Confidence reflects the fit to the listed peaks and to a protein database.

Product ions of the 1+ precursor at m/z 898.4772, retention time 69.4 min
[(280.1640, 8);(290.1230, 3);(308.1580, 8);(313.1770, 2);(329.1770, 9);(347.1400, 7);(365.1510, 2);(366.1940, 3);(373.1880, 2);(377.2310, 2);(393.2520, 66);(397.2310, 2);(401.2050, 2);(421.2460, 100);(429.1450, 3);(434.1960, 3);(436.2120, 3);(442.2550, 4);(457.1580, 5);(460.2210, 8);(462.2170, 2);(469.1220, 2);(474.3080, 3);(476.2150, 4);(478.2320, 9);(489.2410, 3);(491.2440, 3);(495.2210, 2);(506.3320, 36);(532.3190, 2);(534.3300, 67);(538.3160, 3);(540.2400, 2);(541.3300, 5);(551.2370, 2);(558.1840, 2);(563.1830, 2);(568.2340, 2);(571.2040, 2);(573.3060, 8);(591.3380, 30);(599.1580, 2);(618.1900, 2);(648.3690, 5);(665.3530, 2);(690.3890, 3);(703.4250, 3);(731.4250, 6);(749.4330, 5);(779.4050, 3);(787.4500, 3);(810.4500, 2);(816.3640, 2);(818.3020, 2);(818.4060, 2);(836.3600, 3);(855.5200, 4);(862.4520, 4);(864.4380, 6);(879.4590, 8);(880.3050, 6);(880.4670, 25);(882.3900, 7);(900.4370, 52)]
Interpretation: (-17.03)-QPVLIGGTM
Assignment confidence: 99%
Not ruled out: none found
Modified residues: cyclisation to pyroglutamate on the N-terminus; Chemical formula: C40H67N9O12S; Theoretical neutral mass: 897.4630 Da; Precursor mass error: +7.7 ppm; Explained intensity: 69%; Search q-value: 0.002; Protein: RNA-splicing ligase RtcB homolog (RTCB, Q9Y3I0); Position in protein: 397-405; Protein's organism: Homo sapiens; Precursor neutral mass: 897.470 Da; Stretches of unproven order: none
Peak annotations: 365.1510 is y4, 478.2320 is y5 +I, 690.3890 is y7 +VL, 787.4500 is y8 +P, 308.1580 is b3 +(-17.03)-QPV, 421.2460 is b4 +L, 534.3300 is b5 +I, 591.3380 is b6 +G, 648.3690 is b7 +G, 749.4330 is b8 +T, 290.1230 is y3-H2O, 347.1400 is y4-H2O, 460.2210 is y5-H2O, 573.3060 is y6-H2O, 731.4250 is b8-H2O, 280.1640 is a3, 393.2520 is a4, 506.3320 is a5, 880.4670 is prec-H2O, 329.1770 is internal IGGT

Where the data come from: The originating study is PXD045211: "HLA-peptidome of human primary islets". The sample analysed here came from Homo sapiens. Experimental condition: material: pancreatic islets; clinical group: non-diabetic donor; treatment: none (untreated); extract: HLA class I-bound peptides (W6/32 immunoprecipitation). A protease was not used on the sample before the peptides were measured. Which instrument? timsTOF SCP.